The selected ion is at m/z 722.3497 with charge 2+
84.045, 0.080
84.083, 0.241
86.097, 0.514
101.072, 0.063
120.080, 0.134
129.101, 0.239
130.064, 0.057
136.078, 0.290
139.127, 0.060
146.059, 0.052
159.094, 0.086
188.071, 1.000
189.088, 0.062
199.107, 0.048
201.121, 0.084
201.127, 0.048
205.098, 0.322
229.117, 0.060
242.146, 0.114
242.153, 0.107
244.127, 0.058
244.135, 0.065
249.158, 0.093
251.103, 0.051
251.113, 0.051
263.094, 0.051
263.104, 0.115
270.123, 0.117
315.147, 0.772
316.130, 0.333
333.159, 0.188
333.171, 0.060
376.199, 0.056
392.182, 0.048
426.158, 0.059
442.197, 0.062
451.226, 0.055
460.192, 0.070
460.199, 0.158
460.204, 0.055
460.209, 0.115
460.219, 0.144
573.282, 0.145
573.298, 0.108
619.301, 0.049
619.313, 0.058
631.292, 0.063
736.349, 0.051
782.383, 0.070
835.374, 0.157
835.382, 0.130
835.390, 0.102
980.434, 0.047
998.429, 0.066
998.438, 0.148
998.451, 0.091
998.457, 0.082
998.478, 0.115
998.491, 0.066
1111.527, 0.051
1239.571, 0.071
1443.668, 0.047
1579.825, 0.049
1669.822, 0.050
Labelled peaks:
205.098  y_1
333.159  y_2
460.204  b_4
573.282  b_5
835.382  b_7
998.451  b_8
1111.527  b_9
1239.571  b_10
315.147  y_2-H2O
316.130  y_2-NH3
442.197  b_4-H2O
980.434  b_8-H2O
189.088  a_2
392.182  int DYI
84.045  imm E-H2O
86.097  imm L/I
101.072  imm Q
120.080  imm F
136.078  imm Y
159.094  imm W
Sequence: SEKDIFDYIQW (0.99)
Mods: none
Formula: C68H94N14O21
Precursor mass error: +9.0 ppm
Cleavages seen: 6 of 10
Source protein: DNA polymerase beta (POLB, P06746)
Position in protein: 315-325
Organism: Homo sapiens
Measured neutral mass: 1442.685 Da
Residues whose order the peaks leave open: S1-D4, F6-D7

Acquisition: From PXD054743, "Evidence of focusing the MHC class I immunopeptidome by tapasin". Sample: Homo sapiens. Sample details: strain: LCL 721.220; material: B-lymphoblast cell line; genotype: HLA-B*44:02 with tapasin; extract: MHC class I immunoaffinity purified peptides, acid eluted; fraction: 6. No enzymatic digestion preceded the measurement of these peptides. Acquisition was done on TripleTOF 5600.